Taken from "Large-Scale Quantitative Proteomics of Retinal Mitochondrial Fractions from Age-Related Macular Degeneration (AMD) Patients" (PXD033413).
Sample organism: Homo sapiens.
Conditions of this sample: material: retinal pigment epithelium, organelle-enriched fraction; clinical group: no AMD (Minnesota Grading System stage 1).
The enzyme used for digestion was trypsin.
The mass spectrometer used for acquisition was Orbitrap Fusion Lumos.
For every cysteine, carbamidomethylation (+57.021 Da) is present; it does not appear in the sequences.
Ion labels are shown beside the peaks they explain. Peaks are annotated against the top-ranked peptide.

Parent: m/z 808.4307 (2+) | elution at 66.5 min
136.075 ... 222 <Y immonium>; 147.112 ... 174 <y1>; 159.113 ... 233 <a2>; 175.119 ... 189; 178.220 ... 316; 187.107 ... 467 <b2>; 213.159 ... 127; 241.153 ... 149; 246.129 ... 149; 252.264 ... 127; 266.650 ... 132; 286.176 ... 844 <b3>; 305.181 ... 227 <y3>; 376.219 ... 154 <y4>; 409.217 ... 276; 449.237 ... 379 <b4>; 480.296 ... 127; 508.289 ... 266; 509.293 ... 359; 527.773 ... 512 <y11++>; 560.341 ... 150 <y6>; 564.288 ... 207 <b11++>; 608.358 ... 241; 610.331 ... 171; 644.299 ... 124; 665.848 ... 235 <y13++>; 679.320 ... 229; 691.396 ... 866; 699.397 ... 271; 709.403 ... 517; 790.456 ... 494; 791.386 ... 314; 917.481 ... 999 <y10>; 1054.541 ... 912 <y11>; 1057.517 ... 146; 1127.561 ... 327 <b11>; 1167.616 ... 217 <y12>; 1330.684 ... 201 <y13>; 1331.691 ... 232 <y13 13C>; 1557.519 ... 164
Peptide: SVVYIHGGGWALASAK - 0.99
Mods: none | Calculated monoisotopic mass: 1614.8518 Da | Bonds covered: 10 of 15 | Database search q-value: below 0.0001 | Protein: Neutral cholesterol ester hydrolase 1 (NCEH1, Q6PIU2) | Location: 108-123 | Organism: Homo sapiens | Neutral mass: 1614.847 Da